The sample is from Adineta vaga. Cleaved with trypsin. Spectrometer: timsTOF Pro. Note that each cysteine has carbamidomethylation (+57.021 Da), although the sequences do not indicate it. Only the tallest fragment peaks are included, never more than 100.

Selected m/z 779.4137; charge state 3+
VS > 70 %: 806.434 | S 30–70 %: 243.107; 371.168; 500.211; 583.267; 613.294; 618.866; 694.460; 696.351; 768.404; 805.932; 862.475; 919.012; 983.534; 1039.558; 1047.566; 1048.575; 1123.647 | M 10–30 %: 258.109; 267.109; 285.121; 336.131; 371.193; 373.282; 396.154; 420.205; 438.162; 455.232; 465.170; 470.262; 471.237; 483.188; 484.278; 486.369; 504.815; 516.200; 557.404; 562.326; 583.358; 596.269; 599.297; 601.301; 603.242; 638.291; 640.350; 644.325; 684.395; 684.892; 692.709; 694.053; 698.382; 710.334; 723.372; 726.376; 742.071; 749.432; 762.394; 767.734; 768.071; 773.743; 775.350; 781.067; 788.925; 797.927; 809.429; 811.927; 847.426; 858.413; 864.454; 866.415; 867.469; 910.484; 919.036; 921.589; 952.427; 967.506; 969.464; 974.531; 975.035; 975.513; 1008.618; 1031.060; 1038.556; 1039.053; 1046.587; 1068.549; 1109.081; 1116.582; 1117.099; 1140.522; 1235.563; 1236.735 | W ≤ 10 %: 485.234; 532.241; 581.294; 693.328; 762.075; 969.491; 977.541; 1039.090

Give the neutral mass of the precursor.
2335.219 Da, i.e. (m/z − 1.00728) × 3.

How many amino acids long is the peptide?
20 amino acid residues.

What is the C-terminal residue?
That is lysine (K).

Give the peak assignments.
243.107 = b2; 258.109 = int(QE); 371.168 = b3; 371.193 = int(QEL); 373.282 = y3; 470.262 = int(ELLN); 483.188 = b4-NH3; 484.278 = int(QELL); 486.369 = y4; 500.211 = b4; 504.815 = y9 2+; 557.404 = y5; 562.326 = y10 2+; 596.269 = b5-NH3; 613.294 = b5; 618.866 = y11 2+; 684.395 = y12 2+; 684.892 = y12 2+ isotope; 694.460 = y6; 698.382 = a6; 726.376 = b6; 773.743 = parent-NH3 3+; 805.932 = y14 2+; 806.434 = y14 2+ isotope; 862.475 = y15 2+; 919.012 = y16 2+; 921.589 = y8; 952.427 = b8-NH3; 969.464 = b8; 974.531 = y17-H2O 2+; 975.035 = y17-NH3 2+; 983.534 = y17 2+; 1008.618 = y9; 1038.556 = y18-H2O 2+; 1039.053 = y18-NH3 2+; 1039.558 = y18-NH3 2+ isotope; 1047.566 = y18 2+; 1123.647 = y10; 1236.735 = y11

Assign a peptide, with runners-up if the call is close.
NQQELLNEMIDSNIHAILIK (prob. 99%)

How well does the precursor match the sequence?
Using the theoretical m/z of 779.4141, one obtains an error of -0.6 ppm.

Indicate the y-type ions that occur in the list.
y3, y4, y5, y6, y8, y9, y10, y11, y12, y14, y15, y16, y17 and y18.